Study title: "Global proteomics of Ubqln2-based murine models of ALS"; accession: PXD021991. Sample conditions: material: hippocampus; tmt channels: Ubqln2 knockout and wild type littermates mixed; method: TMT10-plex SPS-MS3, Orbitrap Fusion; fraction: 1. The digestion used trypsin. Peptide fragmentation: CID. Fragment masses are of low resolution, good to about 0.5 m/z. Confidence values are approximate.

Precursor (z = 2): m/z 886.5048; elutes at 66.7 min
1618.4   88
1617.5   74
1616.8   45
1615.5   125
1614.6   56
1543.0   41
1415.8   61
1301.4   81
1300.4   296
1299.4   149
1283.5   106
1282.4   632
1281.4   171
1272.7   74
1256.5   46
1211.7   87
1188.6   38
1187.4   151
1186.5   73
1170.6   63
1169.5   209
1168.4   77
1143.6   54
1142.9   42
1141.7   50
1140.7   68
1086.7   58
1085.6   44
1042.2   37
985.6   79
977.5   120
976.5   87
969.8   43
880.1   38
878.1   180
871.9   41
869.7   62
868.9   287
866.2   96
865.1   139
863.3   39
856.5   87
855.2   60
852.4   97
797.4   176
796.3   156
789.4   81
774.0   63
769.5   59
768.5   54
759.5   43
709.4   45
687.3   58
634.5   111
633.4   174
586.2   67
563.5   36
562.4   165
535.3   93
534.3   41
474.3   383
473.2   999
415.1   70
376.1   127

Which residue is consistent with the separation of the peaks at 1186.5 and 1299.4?
They sit 112.9 apart, and that matches leucine or isoleucine (L/I) (residue mass 113.1).

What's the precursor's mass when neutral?
Neutral mass = 2 × (m/z − 1.00728) = 1770.995 Da.

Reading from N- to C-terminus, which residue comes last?
Lysine, K.

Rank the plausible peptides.
[+229.1629]-QGFAYSTTTIPK[+229.1629] [confident, 99%]

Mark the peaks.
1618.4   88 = unknown
1617.5   74 = unknown
1616.8   45 = unknown
1615.5   125 = unknown
1614.6   56 = unknown
1543.0   41 = unknown
1415.8   61 = unknown
1301.4   81 = unknown
1300.4   296 = unknown
1299.4   149 = b10
1283.5   106 = b10-NH3 isotope
1282.4   632 = b10-NH3
1281.4   171 = b10-H2O
1272.7   74 = unknown
1256.5   46 = unknown
1211.7   87 = unknown
1188.6   38 = unknown
1187.4   151 = unknown
1186.5   73 = b9
1170.6   63 = b9-NH3 isotope
1169.5   209 = b9-NH3
1168.4   77 = b9-H2O
1143.6   54 = unknown
1142.9   42 = unknown
1141.7   50 = unknown
1140.7   68 = unknown
1086.7   58 = unknown
1085.6   44 = b8
1042.2   37 = unknown
985.6   79 = unknown
977.5   120 = unknown
976.5   87 = y7
969.8   43 = unknown
880.1   38 = unknown
878.1   180 = unknown
871.9   41 = unknown
869.7   62 = unknown
868.9   287 = unknown
866.2   96 = unknown
865.1   139 = unknown
863.3   39 = unknown
856.5   87 = unknown
855.2   60 = unknown
852.4   97 = unknown
797.4   176 = unknown
796.3   156 = b5
789.4   81 = unknown
774.0   63 = unknown
769.5   59 = unknown
768.5   54 = a5
759.5   43 = unknown
709.4   45 = unknown
687.3   58 = y4
634.5   111 = unknown
633.4   174 = b4
586.2   67 = y3
563.5   36 = b3 isotope
562.4   165 = b3
535.3   93 = unknown
534.3   41 = a3
474.3   383 = y2 isotope
473.2   999 = y2
415.1   70 = b2
376.1   127 = y1

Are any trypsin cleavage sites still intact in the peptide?
No.